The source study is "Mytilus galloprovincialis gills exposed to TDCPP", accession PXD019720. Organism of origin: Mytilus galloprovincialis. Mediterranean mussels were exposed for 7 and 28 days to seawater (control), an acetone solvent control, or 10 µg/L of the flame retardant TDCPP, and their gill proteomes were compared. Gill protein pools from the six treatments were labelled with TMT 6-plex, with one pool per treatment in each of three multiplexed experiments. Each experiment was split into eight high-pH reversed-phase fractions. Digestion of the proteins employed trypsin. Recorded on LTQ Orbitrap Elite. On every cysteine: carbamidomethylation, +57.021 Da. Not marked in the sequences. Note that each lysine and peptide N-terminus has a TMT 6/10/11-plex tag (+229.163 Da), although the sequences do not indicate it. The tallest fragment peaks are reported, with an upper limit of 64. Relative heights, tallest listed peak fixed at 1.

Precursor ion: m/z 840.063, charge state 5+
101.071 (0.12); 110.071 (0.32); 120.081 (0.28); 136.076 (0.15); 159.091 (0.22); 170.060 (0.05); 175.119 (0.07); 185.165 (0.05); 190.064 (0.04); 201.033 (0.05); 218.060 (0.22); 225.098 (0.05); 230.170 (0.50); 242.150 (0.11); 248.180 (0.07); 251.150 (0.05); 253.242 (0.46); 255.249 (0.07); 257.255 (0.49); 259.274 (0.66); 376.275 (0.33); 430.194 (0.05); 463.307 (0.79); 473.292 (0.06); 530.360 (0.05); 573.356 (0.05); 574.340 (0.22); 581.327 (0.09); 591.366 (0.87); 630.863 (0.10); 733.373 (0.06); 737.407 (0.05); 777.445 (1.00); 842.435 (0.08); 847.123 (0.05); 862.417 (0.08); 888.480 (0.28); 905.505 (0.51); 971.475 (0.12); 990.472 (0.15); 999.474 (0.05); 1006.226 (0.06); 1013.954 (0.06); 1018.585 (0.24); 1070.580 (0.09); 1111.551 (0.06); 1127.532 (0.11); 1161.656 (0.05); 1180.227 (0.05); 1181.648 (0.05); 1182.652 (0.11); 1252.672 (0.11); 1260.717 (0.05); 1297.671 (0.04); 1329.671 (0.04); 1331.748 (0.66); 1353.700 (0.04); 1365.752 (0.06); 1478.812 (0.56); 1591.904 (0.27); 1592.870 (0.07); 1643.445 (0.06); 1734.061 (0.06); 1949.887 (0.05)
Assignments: 101.071 -> immonium Q, 110.071 -> immonium H, 120.081 -> immonium F, 136.076 -> immonium Y, 159.091 -> immonium W, 230.170 -> intact tag, 242.150 -> int. IQ, 251.150 -> int. HL, 376.275 -> y1, 463.307 -> y2, 473.292 -> int. KD, 573.356 -> y3-H2O, 574.340 -> y3-NH3, 581.327 -> b7^2, 591.366 -> y3, 630.863 -> b8^2, 733.373 -> int. EMKD, 777.445 -> y4, 888.480 -> y5-NH3, 905.505 -> y5, 1018.585 -> y6, 1161.656 -> b7, 1181.648 -> y7, 1252.672 -> y8, 1260.717 -> b8, 1331.748 -> b9, 1365.752 -> y9, 1478.812 -> b10, 1591.904 -> b11
Possible identities:
  LKGDSSDVAFIQEEMKDHLLAYLQWQSK	secure, 99%
Mods: only the fixed ones; Calculated mass: 4195.2799 Da; Intensity explained: 68%; Bond coverage: 14 of 27; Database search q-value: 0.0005; From protein: SH3 domain-containing protein (MGAL_10B073607, A0A8B6HA24); Location: 271-298